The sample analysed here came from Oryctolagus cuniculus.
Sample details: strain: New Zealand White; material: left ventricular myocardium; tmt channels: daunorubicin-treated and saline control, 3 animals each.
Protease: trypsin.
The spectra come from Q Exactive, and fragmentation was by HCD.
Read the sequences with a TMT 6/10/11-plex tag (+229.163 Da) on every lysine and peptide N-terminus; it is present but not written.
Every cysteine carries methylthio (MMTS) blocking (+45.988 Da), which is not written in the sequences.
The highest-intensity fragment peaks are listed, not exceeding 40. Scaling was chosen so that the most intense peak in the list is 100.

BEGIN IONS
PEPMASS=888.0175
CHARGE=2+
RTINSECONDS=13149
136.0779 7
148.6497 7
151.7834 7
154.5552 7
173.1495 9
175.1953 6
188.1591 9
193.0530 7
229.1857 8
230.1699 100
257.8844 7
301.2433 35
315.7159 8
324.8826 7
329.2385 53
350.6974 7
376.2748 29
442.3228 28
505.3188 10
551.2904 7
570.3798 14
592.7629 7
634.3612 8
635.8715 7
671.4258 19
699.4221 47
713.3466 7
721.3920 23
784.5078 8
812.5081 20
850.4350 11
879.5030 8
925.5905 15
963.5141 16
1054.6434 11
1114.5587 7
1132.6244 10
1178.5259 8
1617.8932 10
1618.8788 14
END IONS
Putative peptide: VLQEILESEEK
Probability: 99%
Runners-up: none
Mods: only the fixed ones
Mass error: +4.2 ppm
Bonds covered: 10 of 10
Protein's organism: Oryctolagus cuniculus
Fragment ions: 230.1699: tag ion | 329.2385: b1 | 699.4221: b4 | 301.2433: a1 | 376.2748: y1 | 442.3228: b2 | 721.3920: y4 | 812.5081: b5 | 671.4258: a4 | 963.5141: y6 | 925.5905: b6 | 570.3798: b3 | 1054.6434: b7 | 850.4350: y5 | 505.3188: y2 | 634.3612: y3 | 879.5030: parent-NH3^2 | 784.5078: a5